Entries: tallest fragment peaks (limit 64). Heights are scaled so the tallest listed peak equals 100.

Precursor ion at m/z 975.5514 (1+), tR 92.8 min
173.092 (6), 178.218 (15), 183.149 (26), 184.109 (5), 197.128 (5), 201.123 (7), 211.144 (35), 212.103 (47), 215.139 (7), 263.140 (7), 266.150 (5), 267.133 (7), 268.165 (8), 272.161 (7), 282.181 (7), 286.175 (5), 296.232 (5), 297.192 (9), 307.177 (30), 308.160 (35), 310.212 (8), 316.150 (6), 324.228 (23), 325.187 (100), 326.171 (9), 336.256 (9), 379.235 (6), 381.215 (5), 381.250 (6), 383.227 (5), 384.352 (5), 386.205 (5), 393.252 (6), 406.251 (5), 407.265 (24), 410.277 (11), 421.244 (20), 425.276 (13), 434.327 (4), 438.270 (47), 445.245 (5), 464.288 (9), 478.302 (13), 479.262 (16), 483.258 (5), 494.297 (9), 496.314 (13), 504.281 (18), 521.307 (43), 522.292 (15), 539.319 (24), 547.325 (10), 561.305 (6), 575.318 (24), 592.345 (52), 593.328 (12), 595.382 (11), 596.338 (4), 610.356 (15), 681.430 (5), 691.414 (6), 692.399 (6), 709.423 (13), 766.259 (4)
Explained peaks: 325.187 b(3), 592.345 b(6)-18, 438.270 b(4), 212.103 b(2), 521.307 b(5)-18, 211.144 internal PL, 183.149 internal PL-28, 539.319 b(5), 324.228 internal PLL, 421.244 b(4)-17, 610.356 b(6), 522.292 b(5)-17, 709.423 b(7), 425.276 internal PLLT, 496.314 internal PLLTA, 593.328 b(6)-17, 595.382 internal PLLTAV, 410.277 a(4), 297.192 a(3), 268.165 internal LTA-18, 215.139 internal LT, 272.161 internal TAV, 201.123 internal VT, 267.133 y(2), 691.414 b(7)-18, 173.092 internal TA, 692.399 b(7)-17, 286.175 internal LTA, 184.109 a(2), 681.430 a(7), 197.128 internal LT-18
Peptide call: NPLLTAVTF [0.99]
Chemical formula: C46H74N10O13; Theoretical neutral mass: 974.5437 Da; Bonds covered: 6 of 8; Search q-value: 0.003; Protein match: Inter-alpha-trypsin inhibitor heavy chain H4 (ITIH4, Q14624); Measured neutral mass: 974.544 Da; Residues whose order the peaks leave open: N1-P2, T8-F9

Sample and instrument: Origin (species): Homo sapiens. These are peptides measured without any protease digest. The instrument was Orbitrap Fusion Lumos, and the fragmentation method was HCD.